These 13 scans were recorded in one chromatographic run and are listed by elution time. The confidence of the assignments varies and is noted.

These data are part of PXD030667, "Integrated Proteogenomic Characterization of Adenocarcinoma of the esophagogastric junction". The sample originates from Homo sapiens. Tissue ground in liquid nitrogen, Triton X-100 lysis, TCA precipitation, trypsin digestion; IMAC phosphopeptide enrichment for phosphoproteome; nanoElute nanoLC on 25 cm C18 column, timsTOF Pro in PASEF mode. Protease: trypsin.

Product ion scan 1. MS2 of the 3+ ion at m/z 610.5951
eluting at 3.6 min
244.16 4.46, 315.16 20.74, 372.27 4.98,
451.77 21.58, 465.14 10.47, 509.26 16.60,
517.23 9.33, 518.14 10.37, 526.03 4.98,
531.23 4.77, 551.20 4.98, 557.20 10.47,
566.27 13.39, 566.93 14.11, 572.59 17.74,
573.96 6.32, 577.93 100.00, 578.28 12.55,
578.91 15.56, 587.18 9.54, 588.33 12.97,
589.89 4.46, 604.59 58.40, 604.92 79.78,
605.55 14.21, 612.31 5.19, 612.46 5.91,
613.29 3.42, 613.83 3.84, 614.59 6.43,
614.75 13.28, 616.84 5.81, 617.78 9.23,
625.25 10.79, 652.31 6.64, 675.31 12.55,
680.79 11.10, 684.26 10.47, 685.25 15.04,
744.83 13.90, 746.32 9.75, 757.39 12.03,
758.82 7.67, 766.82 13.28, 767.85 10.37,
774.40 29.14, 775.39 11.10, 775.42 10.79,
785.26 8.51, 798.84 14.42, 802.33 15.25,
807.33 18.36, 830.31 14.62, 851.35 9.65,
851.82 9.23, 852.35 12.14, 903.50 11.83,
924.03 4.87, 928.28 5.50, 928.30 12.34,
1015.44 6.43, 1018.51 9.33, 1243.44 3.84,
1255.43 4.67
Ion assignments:
- 244.16: y2
- 372.27: y3
- 588.33: y5
- 774.40: y7
- 509.26: y9(2+)
- 851.35: y15(2+)
- 315.16: b3
- 517.23: b5
- 928.30: b8
- 557.20: b10(2+)
- 830.31: b8-H3PO4
- 1015.44: b10-H3PO4
- 680.79: b13-H3PO4(2+)
- 744.83: b14-H3PO4(2+)
- 577.93: prec-H3PO4(3+)
- 604.59: prec-H2O(3+)
- 604.92: prec-NH3(3+)
Interpretation: KADSDS(+79.97)EDKGEESKPK
Probability correct: 75%
Next best: KADS(+79.97)DSEDKGEESKPK [25%]

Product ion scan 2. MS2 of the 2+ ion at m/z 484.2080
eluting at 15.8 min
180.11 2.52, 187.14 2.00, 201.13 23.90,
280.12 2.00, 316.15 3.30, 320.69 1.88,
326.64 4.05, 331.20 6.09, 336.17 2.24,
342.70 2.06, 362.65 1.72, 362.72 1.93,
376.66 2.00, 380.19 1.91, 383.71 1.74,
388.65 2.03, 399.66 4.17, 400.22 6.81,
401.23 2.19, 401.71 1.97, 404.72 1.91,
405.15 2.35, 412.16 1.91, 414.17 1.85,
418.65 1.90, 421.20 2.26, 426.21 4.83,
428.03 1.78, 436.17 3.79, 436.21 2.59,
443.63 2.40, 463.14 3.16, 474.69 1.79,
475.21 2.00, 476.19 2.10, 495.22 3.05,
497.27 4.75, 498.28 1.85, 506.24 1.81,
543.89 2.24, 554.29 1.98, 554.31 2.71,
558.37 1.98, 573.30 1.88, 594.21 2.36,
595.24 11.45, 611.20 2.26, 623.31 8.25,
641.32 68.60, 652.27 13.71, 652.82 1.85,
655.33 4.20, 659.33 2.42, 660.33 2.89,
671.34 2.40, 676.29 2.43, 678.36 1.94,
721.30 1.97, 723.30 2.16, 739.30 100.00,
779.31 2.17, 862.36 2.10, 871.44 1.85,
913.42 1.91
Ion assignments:
- 331.20: y3
- 595.24: y5
- 652.27: y6
- 326.64: y6(2+)
- 739.30: y7
- 316.15: b3
- 400.22: y4-H3PO4
- 497.27: y5-H3PO4
- 554.29: y6-H3PO4
- 641.32: y7-H3PO4
- 721.30: y7-H2O
- 201.13: a2
- 475.21: prec-H2O(2+)
Interpretation: DISGPS(+79.97)PSK
Probability correct: 98%
Formula: C37H63N10O18P
Monoisotopic mass: 966.4059 Da
Stretches of unproven order: D1-I2, P5-S6, P7-K9

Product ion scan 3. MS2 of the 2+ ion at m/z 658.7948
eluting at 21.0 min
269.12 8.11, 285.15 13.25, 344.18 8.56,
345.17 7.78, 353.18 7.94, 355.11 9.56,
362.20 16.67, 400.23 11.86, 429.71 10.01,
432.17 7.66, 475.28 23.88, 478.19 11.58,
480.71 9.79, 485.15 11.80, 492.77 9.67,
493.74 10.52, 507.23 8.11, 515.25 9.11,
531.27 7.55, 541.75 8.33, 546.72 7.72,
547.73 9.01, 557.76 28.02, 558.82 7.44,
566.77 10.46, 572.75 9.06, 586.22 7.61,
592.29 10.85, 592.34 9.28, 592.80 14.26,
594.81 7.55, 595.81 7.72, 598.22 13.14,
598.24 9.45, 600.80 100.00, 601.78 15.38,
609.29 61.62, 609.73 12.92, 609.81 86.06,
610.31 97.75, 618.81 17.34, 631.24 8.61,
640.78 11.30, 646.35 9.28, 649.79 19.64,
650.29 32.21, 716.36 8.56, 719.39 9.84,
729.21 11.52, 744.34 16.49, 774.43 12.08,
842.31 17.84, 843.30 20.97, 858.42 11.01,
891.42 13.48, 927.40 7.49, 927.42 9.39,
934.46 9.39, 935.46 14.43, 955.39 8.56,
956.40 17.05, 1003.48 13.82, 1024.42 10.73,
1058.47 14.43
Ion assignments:
- 362.20: y3
- 475.28: y4
- 774.43: y7
- 934.46: y8
- 729.21: b6
- 842.31: b7
- 955.39: b8
- 478.19: b8(2+)
- 344.18: y3-H2O
- 345.17: y3-NH3
- 1003.48: y9-H3PO4
- 285.15: b3-H3PO4
- 631.24: b6-H3PO4
- 744.34: b7-H3PO4
- 1024.42: b9-H2O
- 609.81: prec-H3PO4(2+)
- 649.79: prec-H2O(2+)
- 650.29: prec-NH3(2+)
- 610.31: prec-H3PO4(2+) iso1
Interpretation: KSS(+79.97)C(+57.02)DAILSQK
Probability correct: 80%
Next best: KS(+79.97)SC(+57.02)DAILSQK [15%]

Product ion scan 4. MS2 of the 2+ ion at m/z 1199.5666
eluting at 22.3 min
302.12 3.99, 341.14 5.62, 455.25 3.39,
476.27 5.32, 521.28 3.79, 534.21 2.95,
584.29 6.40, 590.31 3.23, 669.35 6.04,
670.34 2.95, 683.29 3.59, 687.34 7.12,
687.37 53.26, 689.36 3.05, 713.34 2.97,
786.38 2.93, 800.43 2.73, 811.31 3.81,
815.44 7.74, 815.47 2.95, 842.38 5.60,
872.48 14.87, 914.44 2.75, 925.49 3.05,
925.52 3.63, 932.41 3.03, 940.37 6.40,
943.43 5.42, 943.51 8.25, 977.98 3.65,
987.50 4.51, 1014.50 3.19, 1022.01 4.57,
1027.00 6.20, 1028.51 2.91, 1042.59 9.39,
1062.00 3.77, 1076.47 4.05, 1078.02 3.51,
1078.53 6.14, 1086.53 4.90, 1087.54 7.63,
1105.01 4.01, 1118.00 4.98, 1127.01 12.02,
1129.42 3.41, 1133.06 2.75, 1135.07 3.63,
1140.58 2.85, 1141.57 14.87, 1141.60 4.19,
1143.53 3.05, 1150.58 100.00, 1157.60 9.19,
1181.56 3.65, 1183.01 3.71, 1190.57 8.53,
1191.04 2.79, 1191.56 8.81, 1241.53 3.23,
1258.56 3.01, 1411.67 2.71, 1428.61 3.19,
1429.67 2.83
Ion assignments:
- 476.27: y4
- 590.31: y5
- 687.37: y6
- 815.47: y7
- 872.48: y8
- 943.51: y9
- 1042.59: y10
- 1157.60: y11
- 987.50: y18(2+)
- 940.37: b7
- 1241.53: b10
- 669.35: y6-H2O
- 670.34: y6-NH3
- 925.52: y9-H2O
- 1140.58: y11-NH3
- 914.44: y17-H2O(2+)
- 1022.01: y19-H3PO4(2+)
- 1062.00: y19-H2O(2+)
- 1086.53: y20-H3PO4(2+)
- 1127.01: y20-NH3(2+)
- 455.25: b4-H3PO4
- 584.29: b5-H3PO4
- 713.34: b6-H3PO4
- 842.38: b7-H3PO4
- 943.43: b8-H3PO4
- 1143.53: b10-H3PO4
- 1258.56: b11-H3PO4
- 1027.00: b19-H3PO4(2+)
- 1118.00: b20-NH3(2+)
- 1150.58: prec-H3PO4(2+)
- 1190.57: prec-H2O(2+)
- 1191.04: prec-NH3(2+)
- 341.14: internal PNE
Interpretation: KES(+79.97)KEEETSIDVAGKPNEVTK
Probability correct: 98%
Formula: C97H165N26O42P
Monoisotopic mass: 2397.1312 Da
Stretches of unproven order: K1-S3, K4-E7, T8-I10, E18-K21

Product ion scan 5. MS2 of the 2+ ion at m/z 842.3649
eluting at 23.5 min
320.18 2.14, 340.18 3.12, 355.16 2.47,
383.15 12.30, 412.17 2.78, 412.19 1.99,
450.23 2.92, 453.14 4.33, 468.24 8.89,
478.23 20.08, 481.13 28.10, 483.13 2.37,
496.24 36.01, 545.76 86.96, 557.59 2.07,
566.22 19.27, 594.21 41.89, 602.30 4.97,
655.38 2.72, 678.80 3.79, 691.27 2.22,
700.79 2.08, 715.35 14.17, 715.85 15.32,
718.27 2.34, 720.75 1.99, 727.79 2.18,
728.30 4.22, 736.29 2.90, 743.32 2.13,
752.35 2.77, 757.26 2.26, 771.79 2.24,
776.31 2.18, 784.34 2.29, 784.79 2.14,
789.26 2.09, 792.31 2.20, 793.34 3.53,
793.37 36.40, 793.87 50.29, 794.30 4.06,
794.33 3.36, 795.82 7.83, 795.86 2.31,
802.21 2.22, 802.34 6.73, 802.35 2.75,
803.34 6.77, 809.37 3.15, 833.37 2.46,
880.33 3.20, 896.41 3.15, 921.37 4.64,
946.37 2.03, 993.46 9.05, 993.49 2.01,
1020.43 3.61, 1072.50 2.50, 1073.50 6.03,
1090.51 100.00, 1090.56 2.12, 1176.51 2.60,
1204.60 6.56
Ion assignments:
- 752.35: y8
- 809.37: y9
- 896.41: y10
- 993.46: y11
- 1090.51: y12
- 545.76: y12(2+)
- 602.30: y13(2+)
- 715.35: y15(2+)
- 481.13: b4
- 594.21: b5
- 691.27: b6
- 1072.50: y12-H2O
- 1073.50: y12-NH3
- 383.15: b4-H3PO4
- 496.24: b5-H3PO4
- 453.14: a4
- 566.22: a5
- 793.37: prec-H3PO4(2+)
- 833.37: prec-H2O(2+)
- 715.85: y15(2+) iso1
- 793.87: prec-H3PO4(2+) iso1
Interpretation: SS(+79.97)PELPPSGGSTTSGSR
Probability correct: 60%
Next best: S(+79.97)SPELPPSGGSTTSGSR [25%]

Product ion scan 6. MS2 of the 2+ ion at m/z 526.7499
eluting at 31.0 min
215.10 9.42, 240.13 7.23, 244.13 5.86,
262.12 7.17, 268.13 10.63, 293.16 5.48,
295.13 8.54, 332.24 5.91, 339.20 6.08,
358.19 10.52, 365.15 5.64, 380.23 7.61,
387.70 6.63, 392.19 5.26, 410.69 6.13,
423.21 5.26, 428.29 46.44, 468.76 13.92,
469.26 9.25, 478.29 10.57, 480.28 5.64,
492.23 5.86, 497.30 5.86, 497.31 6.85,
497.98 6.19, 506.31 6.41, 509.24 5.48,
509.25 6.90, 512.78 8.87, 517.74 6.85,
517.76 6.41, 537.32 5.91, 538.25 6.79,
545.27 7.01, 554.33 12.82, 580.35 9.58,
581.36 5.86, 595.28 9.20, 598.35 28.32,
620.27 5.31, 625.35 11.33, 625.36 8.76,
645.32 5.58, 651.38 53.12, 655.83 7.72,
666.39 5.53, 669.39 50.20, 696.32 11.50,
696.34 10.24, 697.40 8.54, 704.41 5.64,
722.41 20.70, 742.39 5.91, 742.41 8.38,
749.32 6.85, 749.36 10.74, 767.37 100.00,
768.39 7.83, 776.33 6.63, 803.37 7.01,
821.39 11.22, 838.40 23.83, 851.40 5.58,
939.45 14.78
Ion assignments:
- 428.29: y4
- 595.28: y5
- 696.34: y6
- 767.37: y7
- 838.40: y8
- 939.45: y9
- 215.10: b2
- 497.31: y5-H3PO4
- 598.35: y6-H3PO4
- 669.39: y7-H3PO4
- 749.36: y7-H2O
- 821.39: y8-NH3
- 410.69: y8-H2O(2+)
- 268.13: b3-H2O
- 517.74: prec-H2O(2+)
- 244.13: internal TAA
Interpretation: (+42.01)-ATAATS(+79.97)PALK
Probability correct: 98%
Formula: C42H74N11O18P
Monoisotopic mass: 1051.4951 Da
Stretches of unproven order: P7-K10

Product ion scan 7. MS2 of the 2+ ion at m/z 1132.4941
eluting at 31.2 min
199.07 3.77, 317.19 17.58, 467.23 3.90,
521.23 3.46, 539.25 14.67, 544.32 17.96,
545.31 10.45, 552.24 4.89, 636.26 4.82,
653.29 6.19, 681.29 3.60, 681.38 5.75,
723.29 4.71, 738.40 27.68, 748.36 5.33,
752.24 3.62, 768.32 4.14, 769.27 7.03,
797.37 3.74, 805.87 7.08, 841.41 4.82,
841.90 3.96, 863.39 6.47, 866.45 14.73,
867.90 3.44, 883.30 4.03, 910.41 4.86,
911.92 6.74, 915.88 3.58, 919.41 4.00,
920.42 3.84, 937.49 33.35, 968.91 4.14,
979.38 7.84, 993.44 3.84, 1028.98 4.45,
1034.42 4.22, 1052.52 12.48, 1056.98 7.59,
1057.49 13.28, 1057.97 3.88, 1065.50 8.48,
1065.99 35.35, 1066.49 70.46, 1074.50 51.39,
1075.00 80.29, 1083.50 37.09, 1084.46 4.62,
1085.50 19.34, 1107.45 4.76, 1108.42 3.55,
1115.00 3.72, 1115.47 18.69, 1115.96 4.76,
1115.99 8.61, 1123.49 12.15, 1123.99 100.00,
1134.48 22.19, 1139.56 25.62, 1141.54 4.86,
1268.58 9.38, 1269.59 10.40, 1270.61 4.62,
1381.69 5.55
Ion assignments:
- 317.19: y3
- 544.32: y5
- 681.38: y6
- 738.40: y7
- 866.45: y8
- 937.49: y9
- 1052.52: y10
- 1139.56: y11
- 1268.58: y12
- 1381.69: y13
- 748.36: y14(2+)
- 805.87: y15(2+)
- 841.41: y16(2+)
- 769.27: b7
- 883.30: b8
- 797.37: y15-NH3(2+)
- 919.41: y18-H3PO4(2+)
- 199.07: b2-NH3
- 752.24: b7-NH3
- 979.38: b9-NH3
- 1107.45: b10-H2O
- 1108.42: b10-NH3
- 915.88: b17-H2O(2+)
- 1083.50: prec-H3PO4(2+)
- 1123.49: prec-H2O(2+)
- 1123.99: prec-NH3(2+)
- 1269.59: y12 iso1
Interpretation: QSLSS(+79.97)ADNLESDAQGHQVAAR
Probability correct: 50%
Next best: QSLS(+79.97)SADNLESDAQGHQVAAR [45%]; QS(+79.97)LSSADNLESDAQGHQVAAR [5%]

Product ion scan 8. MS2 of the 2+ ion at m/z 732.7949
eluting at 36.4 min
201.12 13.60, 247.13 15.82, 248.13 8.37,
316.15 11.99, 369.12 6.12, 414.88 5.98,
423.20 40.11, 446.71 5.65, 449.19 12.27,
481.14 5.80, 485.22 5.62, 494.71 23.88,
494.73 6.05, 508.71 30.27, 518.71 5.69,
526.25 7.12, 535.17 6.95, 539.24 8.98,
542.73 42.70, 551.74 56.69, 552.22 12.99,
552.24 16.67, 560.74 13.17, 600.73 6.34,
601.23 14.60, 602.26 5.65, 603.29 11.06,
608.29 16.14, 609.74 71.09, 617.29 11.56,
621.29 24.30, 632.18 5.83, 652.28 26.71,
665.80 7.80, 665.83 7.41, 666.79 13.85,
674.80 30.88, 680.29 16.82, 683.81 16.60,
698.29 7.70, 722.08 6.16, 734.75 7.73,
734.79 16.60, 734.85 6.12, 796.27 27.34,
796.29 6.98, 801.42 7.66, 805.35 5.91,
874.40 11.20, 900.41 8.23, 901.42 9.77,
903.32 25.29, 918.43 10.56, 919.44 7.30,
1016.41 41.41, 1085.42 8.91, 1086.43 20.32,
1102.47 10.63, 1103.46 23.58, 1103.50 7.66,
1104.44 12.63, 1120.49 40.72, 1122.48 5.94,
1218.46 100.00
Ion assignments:
- 247.13: y2
- 449.19: y4
- 423.20: b4
- 621.29: b6
- 903.32: b8
- 1016.41: b9
- 508.71: b9(2+)
- 1103.46: b10
- 552.22: b10(2+)
- 1218.46: b11
- 609.74: b11(2+)
- 603.29: b6-H2O
- 805.35: b8-H3PO4
- 918.43: b9-H3PO4
- 1085.42: b10-H2O
- 1120.49: b11-H3PO4
- 560.74: b11-H3PO4(2+)
- 600.73: b11-H2O(2+)
- 617.29: b12-H3PO4(2+)
- 683.81: prec-H3PO4(2+)
- 201.12: internal LS
- 316.15: internal DLS
Interpretation: VHGEPTS(+79.97)DLSDID
Probability correct: 90%
Next best: VHGEPT(+79.97)SDLSDID [10%]
Formula: C57H90N15O28P
Monoisotopic mass: 1463.5817 Da
Stretches of unproven order: V1-E4, P5-T6, S7-D8, I12-D13

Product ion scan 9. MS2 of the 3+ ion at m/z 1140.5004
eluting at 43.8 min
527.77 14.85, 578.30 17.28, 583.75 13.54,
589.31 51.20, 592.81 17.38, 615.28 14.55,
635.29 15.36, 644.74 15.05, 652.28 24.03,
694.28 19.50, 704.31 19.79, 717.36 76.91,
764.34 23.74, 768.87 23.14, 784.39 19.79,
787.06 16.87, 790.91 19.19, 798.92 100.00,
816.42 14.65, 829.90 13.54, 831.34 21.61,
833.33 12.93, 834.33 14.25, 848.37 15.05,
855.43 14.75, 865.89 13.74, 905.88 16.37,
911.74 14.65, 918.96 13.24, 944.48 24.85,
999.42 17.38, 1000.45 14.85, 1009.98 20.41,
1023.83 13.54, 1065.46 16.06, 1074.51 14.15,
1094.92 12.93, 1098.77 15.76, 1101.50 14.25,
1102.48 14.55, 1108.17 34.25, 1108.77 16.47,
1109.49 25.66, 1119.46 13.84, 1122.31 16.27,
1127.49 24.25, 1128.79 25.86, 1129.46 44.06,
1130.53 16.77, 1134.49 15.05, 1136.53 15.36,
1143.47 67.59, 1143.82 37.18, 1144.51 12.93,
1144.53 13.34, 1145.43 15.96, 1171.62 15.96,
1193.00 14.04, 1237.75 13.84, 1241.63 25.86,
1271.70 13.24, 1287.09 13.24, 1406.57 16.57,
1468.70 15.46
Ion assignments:
- 615.28: y5
- 831.34: y7
- 652.28: y11(2+)
- 1127.49: y19(2+)
- 768.87: b13(2+)
- 816.42: b14-H2O(2+)
- 1009.98: b18-H3PO4(2+)
- 1134.49: prec-H2O(3+)
Interpretation: KDIDHETVVEEQIIGENS(+79.97)PPDYSEYM(+15.99)TGK
Probability correct: 55%
Next best: none of these [45%]

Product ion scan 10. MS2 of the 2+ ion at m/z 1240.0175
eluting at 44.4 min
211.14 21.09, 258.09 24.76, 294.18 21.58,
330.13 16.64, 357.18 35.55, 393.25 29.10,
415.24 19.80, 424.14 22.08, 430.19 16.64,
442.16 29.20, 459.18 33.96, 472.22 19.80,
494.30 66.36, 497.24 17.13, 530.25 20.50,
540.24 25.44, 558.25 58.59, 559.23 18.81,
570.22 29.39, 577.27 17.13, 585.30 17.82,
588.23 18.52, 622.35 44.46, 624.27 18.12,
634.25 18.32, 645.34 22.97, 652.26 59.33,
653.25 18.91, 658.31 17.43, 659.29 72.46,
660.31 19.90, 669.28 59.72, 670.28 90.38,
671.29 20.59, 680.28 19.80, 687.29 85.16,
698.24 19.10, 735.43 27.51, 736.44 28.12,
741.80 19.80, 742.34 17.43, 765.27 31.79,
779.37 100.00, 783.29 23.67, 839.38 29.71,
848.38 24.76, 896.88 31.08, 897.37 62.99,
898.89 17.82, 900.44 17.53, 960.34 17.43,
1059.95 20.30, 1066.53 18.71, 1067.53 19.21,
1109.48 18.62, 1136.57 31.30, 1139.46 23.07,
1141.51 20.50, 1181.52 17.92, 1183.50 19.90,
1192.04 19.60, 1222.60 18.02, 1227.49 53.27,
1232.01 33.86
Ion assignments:
- 294.18: y2
- 393.25: y3
- 494.30: y4
- 622.35: y5
- 735.43: y6
- 1066.53: y9
- 896.88: y16(2+)
- 357.18: b3
- 558.25: b5
- 687.29: b6
- 1222.60: y11-H3PO4
- 1141.51: y21-H3PO4(2+)
- 540.24: b5-H2O
- 669.28: b6-H2O
- 670.28: b6-NH3
- 530.25: a5
- 659.29: a6
- 459.18: internal EQNS
- 897.37: y16(2+) iso1
- 1067.53: y9 iso1
Interpretation: VEQNSEPC(+57.02)AGSSS(+79.97)ESDLQTVFK
Probability correct: 40%
Next best: VEQNSEPC(+57.02)AGSSSES(+79.97)DLQTVFK [30%]; VEQNSEPC(+57.02)AGSS(+79.97)SESDLQTVFK [20%]; VEQNSEPC(+57.02)AGS(+79.97)SSESDLQTVFK [10%]

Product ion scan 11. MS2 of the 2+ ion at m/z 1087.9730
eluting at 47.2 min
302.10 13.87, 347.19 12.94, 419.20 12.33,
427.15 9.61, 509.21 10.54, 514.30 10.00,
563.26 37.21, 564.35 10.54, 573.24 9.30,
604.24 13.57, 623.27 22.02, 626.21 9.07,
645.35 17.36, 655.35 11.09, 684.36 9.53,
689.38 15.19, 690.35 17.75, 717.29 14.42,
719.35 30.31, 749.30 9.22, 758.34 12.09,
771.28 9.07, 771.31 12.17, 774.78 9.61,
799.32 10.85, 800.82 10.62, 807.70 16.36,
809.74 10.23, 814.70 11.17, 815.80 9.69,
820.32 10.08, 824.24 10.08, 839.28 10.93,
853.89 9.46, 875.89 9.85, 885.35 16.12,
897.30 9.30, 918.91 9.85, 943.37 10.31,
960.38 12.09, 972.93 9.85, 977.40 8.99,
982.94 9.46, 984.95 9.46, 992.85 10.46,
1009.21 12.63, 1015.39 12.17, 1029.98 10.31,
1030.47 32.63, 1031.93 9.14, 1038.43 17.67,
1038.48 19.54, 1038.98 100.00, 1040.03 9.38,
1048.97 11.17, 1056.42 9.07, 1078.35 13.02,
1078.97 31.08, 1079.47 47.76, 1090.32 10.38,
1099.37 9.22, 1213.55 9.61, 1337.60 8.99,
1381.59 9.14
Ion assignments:
- 347.19: y3
- 563.26: y5
- 719.35: y7
- 885.35: b7
- 1038.98: prec-H3PO4(2+)
- 1078.97: prec-H2O(2+)
- 1079.47: prec-NH3(2+)
Interpretation: EGRFS(+79.97)LDGEAWQGVSEEAK
Probability correct: 60%
Next best: none of these [40%]

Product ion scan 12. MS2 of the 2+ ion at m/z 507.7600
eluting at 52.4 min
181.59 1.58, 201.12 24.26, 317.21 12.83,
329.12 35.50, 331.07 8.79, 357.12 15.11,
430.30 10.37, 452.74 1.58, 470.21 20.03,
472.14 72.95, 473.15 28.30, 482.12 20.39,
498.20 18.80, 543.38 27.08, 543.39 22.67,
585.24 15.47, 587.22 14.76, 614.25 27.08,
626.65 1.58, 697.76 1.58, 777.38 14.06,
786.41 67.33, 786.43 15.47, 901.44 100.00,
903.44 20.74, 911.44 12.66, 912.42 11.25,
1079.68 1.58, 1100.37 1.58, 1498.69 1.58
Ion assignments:
- 317.21: y3
- 430.30: y4
- 543.38: y5
- 786.41: y6
- 901.44: y7
- 472.14: b3
- 201.12: a2
- 329.12: internal Y(+79.97)I-CO
- 357.12: internal Y(+79.97)I
Interpretation: LDY(+79.97)ILGLK
Probability correct: 99%
Formula: C45H76N9O15P
Monoisotopic mass: 1013.5198 Da
Stretches of unproven order: G6-K8

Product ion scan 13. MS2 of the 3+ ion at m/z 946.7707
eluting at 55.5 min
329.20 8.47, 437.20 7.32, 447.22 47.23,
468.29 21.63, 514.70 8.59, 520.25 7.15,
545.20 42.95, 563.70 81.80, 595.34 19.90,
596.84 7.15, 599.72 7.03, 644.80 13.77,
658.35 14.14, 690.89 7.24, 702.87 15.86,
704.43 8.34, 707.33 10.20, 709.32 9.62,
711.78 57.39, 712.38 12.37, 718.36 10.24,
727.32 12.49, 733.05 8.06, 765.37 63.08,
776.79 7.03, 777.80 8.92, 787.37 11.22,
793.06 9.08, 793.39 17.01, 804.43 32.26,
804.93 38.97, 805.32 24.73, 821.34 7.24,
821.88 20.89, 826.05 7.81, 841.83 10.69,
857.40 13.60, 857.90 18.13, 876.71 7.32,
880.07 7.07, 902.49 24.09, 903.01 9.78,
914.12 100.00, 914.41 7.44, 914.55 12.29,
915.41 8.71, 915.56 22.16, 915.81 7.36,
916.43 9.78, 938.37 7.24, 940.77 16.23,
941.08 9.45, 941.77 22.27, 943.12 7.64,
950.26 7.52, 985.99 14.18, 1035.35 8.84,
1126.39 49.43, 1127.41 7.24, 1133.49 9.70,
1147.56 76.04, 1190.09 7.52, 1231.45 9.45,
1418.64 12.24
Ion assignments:
- 468.29: y4
- 704.43: y6
- 914.55: y8
- 595.34: y11(2+)
- 712.38: y13(2+)
- 804.43: y15(2+)
- 902.49: y17(2+)
- 985.99: y18(2+)
- 1147.56: y21(2+)
- 545.20: b4
- 1035.35: b8
- 1231.45: b10
- 447.22: b4-H3PO4
- 1133.49: b10-H3PO4
- 914.12: prec-H3PO4(3+)
- 940.77: prec-H2O(3+)
- 804.93: y15(2+) iso1
Interpretation: IS(+79.97)YTPPES(+79.97)PVPSYASSTPLHVPVPR
Probability correct: 60%
Next best: ISYT(+79.97)PPES(+79.97)PVPSYASSTPLHVPVPR [30%]; none of these [10%]